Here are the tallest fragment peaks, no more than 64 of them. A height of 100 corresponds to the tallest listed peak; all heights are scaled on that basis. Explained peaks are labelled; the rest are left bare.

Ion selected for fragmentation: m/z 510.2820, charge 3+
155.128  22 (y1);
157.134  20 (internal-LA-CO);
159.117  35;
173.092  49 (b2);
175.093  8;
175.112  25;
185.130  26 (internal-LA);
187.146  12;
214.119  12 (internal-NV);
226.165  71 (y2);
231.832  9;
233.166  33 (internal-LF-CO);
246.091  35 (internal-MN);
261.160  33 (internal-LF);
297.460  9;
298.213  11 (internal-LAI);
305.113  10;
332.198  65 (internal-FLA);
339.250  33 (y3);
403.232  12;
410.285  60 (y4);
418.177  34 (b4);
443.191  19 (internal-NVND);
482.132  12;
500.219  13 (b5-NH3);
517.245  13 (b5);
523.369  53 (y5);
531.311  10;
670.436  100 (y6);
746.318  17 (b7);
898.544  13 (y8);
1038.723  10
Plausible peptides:
#1 TAMNVNDLFLAIAK[+8.0142] (near certain)
Theoretical neutral mass: 1527.8210 Da
Backbone bonds with an ion: 11 of 13
Protein match: Ras-related protein Rab-5B (RAB5B, P61020)
Position in protein: 166-179
Measured neutral mass: 1527.824 Da

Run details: Taxon: Homo sapiens. Sample details: strain: HAP1; material: cells; dose: 5 µM; time: 4 hours; extract: diGly (ubiquitin remnant) peptide enrichment. Protease for the digest: trypsin. Precursors were fragmented using HCD; instrument: Q Exactive Plus.